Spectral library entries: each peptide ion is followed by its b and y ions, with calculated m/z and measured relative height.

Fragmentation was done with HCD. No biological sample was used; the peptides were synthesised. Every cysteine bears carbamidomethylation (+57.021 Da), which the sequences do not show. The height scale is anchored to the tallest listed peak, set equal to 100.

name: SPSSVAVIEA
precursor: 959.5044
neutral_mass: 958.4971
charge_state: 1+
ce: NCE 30
mzs: [529.262,628.330,458.225,272.124,359.156,741.414,185.092,870.457,332.182,219.098]
intensities: [100,62,28,17,15,15,13,5,4,2]
assignment: ["b6","b7","b5","b3","b4","b8","b2","b9","y3","y2"]

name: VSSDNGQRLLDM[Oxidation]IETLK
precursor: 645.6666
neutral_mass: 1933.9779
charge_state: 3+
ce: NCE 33
mzs: [918.462,874.946,187.108,773.917,147.113,361.245,716.895,260.197,750.407,831.430,490.287,865.434,603.371,624.355,978.518,957.475,1091.602,666.814,688.384]
intensities: [100,76,39,39,28,28,22,21,19,17,16,13,7,6,4,2,2,1,1]
assignment: ["y16(2+)","y15(2+)","b2","y13(2+)","y1","y3","y12(2+)","y2","y6","y14(2+)","y4","y7","y5","y10(2+)","y8","b9","y9","b12(2+)","y11(2+)"]

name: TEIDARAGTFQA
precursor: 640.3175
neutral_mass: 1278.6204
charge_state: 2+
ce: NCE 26
mzs: [231.098,1049.537,936.453,1062.521,821.426,915.453,218.114,595.794,686.347,344.182,750.389,814.405,757.384,525.272,365.182,459.209,531.764,458.230,594.288,523.251,530.246,1178.580,466.230]
intensities: [100,66,56,50,23,23,17,12,11,9,9,9,7,6,5,5,4,3,3,2,2,2,1]
assignment: ["b2","y10","y9","b10","y8","b9","y2","b11(2+)","b6","b3","y7","b8","b7","y10(2+)","y3","b4","b10(2+)","b9(2+)","y6","y5","b5","y11","y4"]